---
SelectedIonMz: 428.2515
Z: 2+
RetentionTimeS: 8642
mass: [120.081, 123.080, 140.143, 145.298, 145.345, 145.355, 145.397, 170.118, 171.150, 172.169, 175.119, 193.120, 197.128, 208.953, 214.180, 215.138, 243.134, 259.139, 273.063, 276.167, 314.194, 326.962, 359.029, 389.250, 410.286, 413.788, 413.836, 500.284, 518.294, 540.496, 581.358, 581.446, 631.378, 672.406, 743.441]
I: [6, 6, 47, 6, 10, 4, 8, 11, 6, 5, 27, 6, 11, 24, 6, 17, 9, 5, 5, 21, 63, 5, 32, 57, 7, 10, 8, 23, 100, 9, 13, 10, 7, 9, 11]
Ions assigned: y1 175.12 | a2 197.13 | internal LT 215.14 | internal IE 243.13 | y2-NH3 259.14 | y2 276.17 | y3 389.25 | y4-H2O 500.28 | y4 518.29 | y5 631.38
Best match: [Gln->pyro-Glu]-QLIELTR (99%)
Formula: C38H66N10O12; Theoretical neutral mass: 854.4862 Da; Precursor mass error: +2.7 ppm; Matched intensity: 46%; Bond coverage: 5 of 6; Neutral mass: 854.488 Da; Order taken from the database: Q1-L2

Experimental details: Sample from Homo sapiens. Experimental condition: strain: Caco2; material: cell lysate immunoprecipitate; genotype: control; treatment: anti-KIF11 immunoprecipitation. Proteins were proteolysed with trypsin. Mass spectrometer Q Exactive HF, fragmentation HCD.